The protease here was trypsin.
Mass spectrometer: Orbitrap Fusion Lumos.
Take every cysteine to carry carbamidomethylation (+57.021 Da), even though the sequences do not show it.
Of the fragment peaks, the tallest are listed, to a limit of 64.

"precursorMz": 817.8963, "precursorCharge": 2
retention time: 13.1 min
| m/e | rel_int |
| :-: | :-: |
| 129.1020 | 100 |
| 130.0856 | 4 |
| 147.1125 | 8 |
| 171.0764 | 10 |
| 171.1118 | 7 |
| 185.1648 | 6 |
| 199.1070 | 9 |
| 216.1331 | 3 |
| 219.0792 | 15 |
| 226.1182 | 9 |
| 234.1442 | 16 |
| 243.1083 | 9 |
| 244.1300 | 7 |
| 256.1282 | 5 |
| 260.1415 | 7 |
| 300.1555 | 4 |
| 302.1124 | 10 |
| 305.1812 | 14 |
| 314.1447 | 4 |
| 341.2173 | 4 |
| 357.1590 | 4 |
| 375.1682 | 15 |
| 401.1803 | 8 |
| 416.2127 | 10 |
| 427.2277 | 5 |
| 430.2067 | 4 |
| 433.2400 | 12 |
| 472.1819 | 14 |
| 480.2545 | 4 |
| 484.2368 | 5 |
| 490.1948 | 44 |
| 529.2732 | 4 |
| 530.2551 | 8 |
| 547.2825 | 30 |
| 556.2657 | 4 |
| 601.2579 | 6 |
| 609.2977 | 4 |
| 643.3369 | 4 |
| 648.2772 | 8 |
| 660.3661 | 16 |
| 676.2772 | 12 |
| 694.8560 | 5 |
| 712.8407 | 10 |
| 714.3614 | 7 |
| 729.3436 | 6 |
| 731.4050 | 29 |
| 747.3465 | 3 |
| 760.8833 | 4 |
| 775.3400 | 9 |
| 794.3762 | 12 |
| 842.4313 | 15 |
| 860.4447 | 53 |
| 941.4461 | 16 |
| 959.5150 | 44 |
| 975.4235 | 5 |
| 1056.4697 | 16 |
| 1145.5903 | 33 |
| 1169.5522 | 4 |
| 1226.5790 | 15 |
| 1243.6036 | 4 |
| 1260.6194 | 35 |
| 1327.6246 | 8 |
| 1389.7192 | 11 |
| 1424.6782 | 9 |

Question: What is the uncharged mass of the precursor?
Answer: Computed: 1633.778 Da. Method: (m/z − 1.00728) × 2.

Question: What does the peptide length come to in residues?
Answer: A total of 14 residues.

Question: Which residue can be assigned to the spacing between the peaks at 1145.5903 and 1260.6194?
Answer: With a residue mass of 115.0269, aspartate (D) matches the gap of 115.0291.

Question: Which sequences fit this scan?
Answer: DMKDWVEALNQASK - 99%

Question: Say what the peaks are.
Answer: {"147.1125": "y1", "234.1442": "y2", "305.1812": "y3", "433.2400": "y4", "547.2825": "y5", "660.3661": "y6", "731.4050": "y7", "860.4447": "y8", "959.5150": "y9", "1145.5903": "y10", "1260.6194": "y11", "694.8560": "y12^2+", "375.1682": "b3", "490.1948": "b4", "676.2772": "b5", "775.3400": "b6", "975.4235": "b8", "129.1020": "y1-18", "130.0856": "y1-17", "216.1331": "y2-18", "416.2127": "y4-17", "529.2732": "y5-18", "530.2551": "y5-17", "643.3369": "y6-17", "842.4313": "y8-18", "1243.6036": "y11-17", "357.1590": "b3-18", "472.1819": "b4-18", "219.0792": "a2", "648.2772": "a5", "747.3465": "a6", "243.1083": "internal NQ", "244.1300": "internal KD", "260.1415": "internal MK", "300.1555": "internal VEA", "302.1124": "internal DW", "314.1447": "internal NQA", "401.1803": "internal DWV", "427.2277": "internal ALNQ", "430.2067": "internal KDW"}

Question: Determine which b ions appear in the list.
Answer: b3, b4, b5, b6 and b8.

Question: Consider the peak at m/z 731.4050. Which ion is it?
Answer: m/z 731.4050, ion y7, the last 7 residues (ALNQASK), charge 1+.

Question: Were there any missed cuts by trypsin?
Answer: Total missed: 1 (after K3).